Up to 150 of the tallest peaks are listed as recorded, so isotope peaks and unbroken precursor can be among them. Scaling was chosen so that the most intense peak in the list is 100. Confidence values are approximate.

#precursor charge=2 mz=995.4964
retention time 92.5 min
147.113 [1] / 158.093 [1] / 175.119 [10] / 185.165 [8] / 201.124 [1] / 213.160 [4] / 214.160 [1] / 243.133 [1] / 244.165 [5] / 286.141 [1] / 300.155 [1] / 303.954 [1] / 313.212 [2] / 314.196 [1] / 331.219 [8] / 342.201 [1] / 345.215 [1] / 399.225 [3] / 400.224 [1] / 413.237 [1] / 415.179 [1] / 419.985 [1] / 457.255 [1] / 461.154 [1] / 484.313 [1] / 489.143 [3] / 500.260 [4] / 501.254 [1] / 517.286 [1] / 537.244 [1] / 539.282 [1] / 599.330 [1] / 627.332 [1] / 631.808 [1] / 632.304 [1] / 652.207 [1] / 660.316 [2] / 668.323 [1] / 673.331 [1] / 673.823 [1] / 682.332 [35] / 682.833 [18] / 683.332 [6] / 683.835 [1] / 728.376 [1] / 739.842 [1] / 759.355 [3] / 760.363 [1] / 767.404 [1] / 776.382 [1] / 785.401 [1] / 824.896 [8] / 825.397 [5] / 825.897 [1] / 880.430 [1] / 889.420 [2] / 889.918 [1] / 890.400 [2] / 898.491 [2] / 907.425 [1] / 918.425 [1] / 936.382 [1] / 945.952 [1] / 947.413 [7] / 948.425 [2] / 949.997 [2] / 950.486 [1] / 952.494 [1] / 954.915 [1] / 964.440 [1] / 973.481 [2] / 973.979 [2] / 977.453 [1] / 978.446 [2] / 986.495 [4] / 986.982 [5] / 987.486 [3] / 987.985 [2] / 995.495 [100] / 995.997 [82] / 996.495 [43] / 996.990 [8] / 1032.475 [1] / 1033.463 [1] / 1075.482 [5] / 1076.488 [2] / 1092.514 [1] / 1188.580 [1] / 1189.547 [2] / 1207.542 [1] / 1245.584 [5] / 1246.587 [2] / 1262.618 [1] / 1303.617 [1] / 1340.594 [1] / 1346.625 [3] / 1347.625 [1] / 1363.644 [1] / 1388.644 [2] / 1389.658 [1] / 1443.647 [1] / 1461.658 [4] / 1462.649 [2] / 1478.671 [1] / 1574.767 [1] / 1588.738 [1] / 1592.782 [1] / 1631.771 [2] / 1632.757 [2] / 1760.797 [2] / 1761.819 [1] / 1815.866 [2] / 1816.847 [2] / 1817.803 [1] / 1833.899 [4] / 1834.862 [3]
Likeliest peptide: VIEGLDTGLQGMC[Carbamidomethyl]VGERR (confidence 0.99)
Modifications: carbamidomethylation on C13 | Molecular formula: C81H140N26O28S2 | Error: +0.5 ppm | Explained intensity: 88% | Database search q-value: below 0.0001 | Protein: Peptidyl-prolyl cis-trans isomerase FKBP10 (FKBP10, Q96AY3) | Protein's organism: Homo sapiens | Precursor neutral mass: 1988.978 Da
Assigned peaks: 158.093 y1-NH3 | 175.119 y1 | 185.165 a2 | 213.160 b2 | 214.160 b2+i | 243.133 internal IE | 286.141 internal GLD | 300.155 internal IEG | 314.196 y2-NH3 | 331.219 y2 | 342.201 b3 | 399.225 b4 | 413.237 internal IEGL | 415.179 internal EGLD | 500.260 y4-NH3 | 517.286 y4 | 599.330 y5-NH3 | 627.332 b6 | 631.808 y11²⁺ | 632.304 y11²⁺+i | 673.331 y12-H2O²⁺ | 673.823 y12-NH3²⁺ | 682.332 y12²⁺ | 682.833 y12²⁺+i | 683.332 y12²⁺+2i | 683.835 y12²⁺+3i | 728.376 b7 | 739.842 y13²⁺ | 759.355 y6-NH3 | 760.363 y6-NH3+i | 767.404 b8-H2O | 776.382 y6 | 785.401 b8 | 824.896 y15²⁺ | 825.397 y15²⁺+i | 825.897 y15²⁺+2i | 880.430 y16-H2O²⁺ | 889.420 y16²⁺ | 889.918 y16²⁺+i | 890.400 y7-NH3 | 898.491 b9 | 907.425 y7 | 945.952 y17²⁺ | 947.413 y8-NH3 | 948.425 y8-NH3+i | 964.440 y8 | 986.495 p-H2O²⁺ | 986.982 p-NH3²⁺ | 987.486 p-NH3²⁺+i | 987.985 p-NH3²⁺+2i | 995.495 p²⁺ | 995.997 p²⁺+i | 996.495 p²⁺+2i | 996.990 p²⁺+3i | 1075.482 y9-NH3 | 1076.488 y9-NH3+i | 1092.514 y9 | 1188.580 y10-NH3 | 1245.584 y11-NH3 | 1246.587 y11-NH3+i | 1262.618 y11 | 1346.625 y12-NH3 | 1347.625 y12-NH3+i | 1363.644 y12 | 1461.658 y13-NH3 | 1478.671 y13 | 1574.767 y14-NH3 | 1631.771 y15-NH3 | 1760.797 y16-NH3 | 1815.866 b17

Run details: Sample from Homo sapiens. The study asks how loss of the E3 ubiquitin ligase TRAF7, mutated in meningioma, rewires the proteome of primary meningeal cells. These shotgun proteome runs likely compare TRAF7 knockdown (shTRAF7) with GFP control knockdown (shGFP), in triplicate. Experimental condition: material: primary meningeal cells; extract: tryptic digest, total proteome. Enzyme used for proteolysis: trypsin. These spectra were measured on Q Exactive HF.